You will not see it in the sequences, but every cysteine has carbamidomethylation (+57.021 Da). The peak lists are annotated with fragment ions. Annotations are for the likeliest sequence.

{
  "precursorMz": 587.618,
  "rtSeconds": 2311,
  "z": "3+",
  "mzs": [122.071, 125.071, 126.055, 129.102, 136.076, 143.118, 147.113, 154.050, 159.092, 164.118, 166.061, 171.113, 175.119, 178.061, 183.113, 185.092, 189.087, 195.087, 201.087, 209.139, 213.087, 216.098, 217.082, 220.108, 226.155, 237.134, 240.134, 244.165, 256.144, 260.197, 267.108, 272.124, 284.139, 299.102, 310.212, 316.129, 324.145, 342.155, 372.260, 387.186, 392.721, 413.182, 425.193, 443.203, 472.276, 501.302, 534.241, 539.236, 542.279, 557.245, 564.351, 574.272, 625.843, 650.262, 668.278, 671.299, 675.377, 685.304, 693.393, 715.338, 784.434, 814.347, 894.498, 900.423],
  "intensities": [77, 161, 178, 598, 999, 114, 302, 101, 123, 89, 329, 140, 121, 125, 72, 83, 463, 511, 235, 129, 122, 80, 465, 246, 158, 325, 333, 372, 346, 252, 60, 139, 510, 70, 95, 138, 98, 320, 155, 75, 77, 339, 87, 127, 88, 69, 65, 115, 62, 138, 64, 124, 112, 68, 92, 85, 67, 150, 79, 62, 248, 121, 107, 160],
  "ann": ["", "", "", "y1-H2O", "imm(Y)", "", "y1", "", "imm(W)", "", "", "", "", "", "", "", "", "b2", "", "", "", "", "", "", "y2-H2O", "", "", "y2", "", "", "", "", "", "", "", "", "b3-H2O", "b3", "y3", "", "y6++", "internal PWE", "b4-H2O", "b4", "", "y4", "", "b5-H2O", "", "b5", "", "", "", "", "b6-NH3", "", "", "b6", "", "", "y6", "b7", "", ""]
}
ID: GHFTNQEYPWEKPK, probability 0.99
Formula: C82H113N21O23
Explained intensity: 43%
Protein: S-adenosylmethionine synthase 1 (SAM1, P10659)
Taxon: Saccharomyces cerevisiae
Observed mass: 1759.832 Da
Specificity: one end was not made by the enzyme
Order not shown by the fragments: G1-H2, P9-W10

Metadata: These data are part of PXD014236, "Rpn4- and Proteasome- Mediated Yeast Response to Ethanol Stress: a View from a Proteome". This sample is of Saccharomyces cerevisiae origin. Conditions of this sample: medium: YPD. Digest: trypsin. Run on Q Exactive HF.